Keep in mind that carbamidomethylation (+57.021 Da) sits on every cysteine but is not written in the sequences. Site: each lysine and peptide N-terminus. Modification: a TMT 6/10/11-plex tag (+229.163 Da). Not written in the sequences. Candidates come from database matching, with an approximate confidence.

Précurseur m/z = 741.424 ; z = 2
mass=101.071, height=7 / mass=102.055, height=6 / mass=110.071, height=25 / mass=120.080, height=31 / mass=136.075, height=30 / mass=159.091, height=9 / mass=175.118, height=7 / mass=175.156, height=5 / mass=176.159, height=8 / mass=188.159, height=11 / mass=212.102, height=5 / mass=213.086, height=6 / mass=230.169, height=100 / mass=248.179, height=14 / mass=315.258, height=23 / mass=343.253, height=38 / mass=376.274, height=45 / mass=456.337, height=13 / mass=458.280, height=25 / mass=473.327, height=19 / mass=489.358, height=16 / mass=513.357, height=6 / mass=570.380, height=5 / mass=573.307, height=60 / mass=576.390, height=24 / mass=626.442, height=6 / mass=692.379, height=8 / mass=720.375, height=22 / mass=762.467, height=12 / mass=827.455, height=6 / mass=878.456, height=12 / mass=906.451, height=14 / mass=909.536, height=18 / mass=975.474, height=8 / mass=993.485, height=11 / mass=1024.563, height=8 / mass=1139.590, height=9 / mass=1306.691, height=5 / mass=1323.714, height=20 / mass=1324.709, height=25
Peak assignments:
  376.274 y1
  489.358 y2
  576.390 y3
  762.467 y4
  909.536 y5
  1024.563 y6
  1139.590 y7
  343.253 b1
  458.280 b2
  573.307 b3
  720.375 b4
  906.451 b5
  993.485 b6
  975.474 b6-H2O
  315.258 a1
  692.379 a4
  878.456 a5
  120.080 Imm-F
  159.091 Imm-W
  230.169 cleaved tag
Proposed peptide: LDDFWSLK (0.99)
Modifications: only the fixed ones
Formula: C65[13C]8H110N12[15N]2O18
Monoisotopic mass: 1480.8332 Da
Explained intensity: 68%
Organism: Homo sapiens
Observed mass: 1480.833 Da
Order not shown by the fragments: none

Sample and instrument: Sample from Homo sapiens. Sample details: strain: A549; material: cells; time: 3 days after transfection; medium: DMEM with 10% fetal calf serum; mixed conditions: siControl and siKMT9alpha knock-down, 4 replicates each. The digestion used trypsin. The instrument was Q Exactive, and the fragmentation method was HCD.